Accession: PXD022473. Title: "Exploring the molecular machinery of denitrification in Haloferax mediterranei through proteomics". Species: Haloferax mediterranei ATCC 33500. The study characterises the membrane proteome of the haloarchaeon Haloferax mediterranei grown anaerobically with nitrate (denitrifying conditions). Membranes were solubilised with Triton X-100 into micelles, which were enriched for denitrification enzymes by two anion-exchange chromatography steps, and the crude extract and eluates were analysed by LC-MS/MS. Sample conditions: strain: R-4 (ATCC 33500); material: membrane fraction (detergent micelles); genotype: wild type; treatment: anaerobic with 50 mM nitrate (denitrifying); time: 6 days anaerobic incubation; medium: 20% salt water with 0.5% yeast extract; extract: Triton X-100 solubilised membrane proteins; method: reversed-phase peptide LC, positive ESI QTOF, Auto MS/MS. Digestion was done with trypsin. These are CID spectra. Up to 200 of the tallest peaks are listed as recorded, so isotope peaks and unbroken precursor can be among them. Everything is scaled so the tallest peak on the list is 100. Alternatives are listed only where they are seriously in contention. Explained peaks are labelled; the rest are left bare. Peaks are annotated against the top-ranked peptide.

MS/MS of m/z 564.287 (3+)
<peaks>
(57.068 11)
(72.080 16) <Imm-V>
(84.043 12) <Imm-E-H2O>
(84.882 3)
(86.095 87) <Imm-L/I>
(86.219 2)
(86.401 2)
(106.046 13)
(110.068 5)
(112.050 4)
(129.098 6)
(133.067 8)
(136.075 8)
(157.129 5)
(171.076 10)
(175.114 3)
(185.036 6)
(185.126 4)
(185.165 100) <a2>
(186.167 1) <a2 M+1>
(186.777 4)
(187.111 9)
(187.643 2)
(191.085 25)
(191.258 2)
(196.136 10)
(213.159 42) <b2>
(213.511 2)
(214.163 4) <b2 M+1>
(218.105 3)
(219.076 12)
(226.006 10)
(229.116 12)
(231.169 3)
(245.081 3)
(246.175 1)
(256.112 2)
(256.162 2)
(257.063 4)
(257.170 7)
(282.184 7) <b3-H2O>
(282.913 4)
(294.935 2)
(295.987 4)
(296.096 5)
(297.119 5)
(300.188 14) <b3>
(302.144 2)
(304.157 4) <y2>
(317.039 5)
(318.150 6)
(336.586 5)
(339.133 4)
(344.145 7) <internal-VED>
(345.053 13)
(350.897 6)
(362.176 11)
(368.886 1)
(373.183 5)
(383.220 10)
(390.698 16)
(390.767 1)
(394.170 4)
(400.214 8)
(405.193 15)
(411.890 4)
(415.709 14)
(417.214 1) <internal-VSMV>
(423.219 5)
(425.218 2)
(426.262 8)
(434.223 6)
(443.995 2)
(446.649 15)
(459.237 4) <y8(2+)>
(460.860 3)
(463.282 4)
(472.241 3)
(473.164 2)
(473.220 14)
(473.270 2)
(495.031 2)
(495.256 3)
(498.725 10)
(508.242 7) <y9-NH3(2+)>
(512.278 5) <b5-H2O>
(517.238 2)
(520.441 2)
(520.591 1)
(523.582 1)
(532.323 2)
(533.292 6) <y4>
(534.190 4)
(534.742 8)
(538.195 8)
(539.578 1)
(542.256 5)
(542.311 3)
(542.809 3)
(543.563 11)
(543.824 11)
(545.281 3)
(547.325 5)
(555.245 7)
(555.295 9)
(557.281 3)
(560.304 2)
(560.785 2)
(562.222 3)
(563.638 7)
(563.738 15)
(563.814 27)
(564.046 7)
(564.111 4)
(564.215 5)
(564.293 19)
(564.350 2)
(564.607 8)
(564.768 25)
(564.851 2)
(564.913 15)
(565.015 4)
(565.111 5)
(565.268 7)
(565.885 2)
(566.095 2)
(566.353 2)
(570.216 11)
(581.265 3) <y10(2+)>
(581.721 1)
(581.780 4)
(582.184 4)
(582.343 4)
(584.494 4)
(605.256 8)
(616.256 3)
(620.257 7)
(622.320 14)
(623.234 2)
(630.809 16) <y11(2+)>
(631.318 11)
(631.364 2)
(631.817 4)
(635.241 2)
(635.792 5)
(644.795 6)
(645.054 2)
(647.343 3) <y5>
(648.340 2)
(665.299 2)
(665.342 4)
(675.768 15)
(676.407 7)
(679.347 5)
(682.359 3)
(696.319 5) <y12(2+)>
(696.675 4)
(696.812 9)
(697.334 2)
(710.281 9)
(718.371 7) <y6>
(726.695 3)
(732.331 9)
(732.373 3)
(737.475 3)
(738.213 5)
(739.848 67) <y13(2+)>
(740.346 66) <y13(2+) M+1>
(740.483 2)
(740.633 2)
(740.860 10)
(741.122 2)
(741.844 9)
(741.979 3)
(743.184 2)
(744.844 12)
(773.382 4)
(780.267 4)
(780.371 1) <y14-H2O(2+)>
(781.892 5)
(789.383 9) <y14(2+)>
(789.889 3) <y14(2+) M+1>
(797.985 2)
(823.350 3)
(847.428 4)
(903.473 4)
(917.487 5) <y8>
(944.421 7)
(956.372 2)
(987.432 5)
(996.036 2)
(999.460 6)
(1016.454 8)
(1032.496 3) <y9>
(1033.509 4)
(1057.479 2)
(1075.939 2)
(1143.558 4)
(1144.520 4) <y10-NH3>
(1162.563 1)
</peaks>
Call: IVSMVEDAQANKTER - good, 90%
Calculated monoisotopic mass: 1689.8356 Da | Share of listed intensity explained: 34% | Protein's organism: Haloferax mediterranei | Order not shown by the fragments: A8-Q9, K12-T13, E14-R15